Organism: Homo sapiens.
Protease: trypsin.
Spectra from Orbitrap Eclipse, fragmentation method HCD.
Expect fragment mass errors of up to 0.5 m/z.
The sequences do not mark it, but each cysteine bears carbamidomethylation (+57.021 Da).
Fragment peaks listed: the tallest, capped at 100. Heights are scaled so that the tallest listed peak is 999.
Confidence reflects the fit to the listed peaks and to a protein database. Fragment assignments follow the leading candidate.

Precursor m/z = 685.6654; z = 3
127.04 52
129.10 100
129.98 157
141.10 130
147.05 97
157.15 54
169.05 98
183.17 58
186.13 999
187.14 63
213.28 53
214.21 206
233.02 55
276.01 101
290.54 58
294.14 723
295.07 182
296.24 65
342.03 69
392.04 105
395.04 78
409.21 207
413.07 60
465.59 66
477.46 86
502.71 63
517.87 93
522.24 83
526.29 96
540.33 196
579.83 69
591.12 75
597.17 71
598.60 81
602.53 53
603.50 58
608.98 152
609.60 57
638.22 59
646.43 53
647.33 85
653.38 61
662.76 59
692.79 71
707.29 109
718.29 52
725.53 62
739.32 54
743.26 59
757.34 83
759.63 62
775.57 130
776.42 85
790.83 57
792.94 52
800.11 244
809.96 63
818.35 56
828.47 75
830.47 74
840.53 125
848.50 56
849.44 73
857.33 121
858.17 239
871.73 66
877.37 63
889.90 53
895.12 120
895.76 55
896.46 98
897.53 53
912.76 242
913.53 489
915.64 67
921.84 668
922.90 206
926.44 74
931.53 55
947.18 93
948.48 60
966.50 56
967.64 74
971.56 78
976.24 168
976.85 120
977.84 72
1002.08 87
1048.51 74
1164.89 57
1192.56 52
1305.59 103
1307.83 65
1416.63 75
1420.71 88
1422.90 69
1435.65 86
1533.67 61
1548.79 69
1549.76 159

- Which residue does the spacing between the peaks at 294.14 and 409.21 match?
  A residue mass of 115.03, that of aspartate (D), matches the observed gap of 115.07.

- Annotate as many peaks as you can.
  y1 (147.05), y2 (294.14), y3 (409.21), y4 (522.24), y8^2 (526.29), y10^2 (662.76), y12^2 (800.11), y13^2 (857.33), y14^2 (921.84), b2 (214.21), b3 (342.03), b8^2 (502.71), b12 (1533.67), y1-H2O (129.10), y1-NH3 (129.98), y2-H2O (276.01), y7-H2O (877.37), a2 (186.13)

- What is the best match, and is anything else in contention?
  NVQDNCCLRPLYIDFK - secure, 99%

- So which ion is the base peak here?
  m/z 186.13 is labelled a2, which refers to the first 2 residues (NV), charge 1+, minus CO.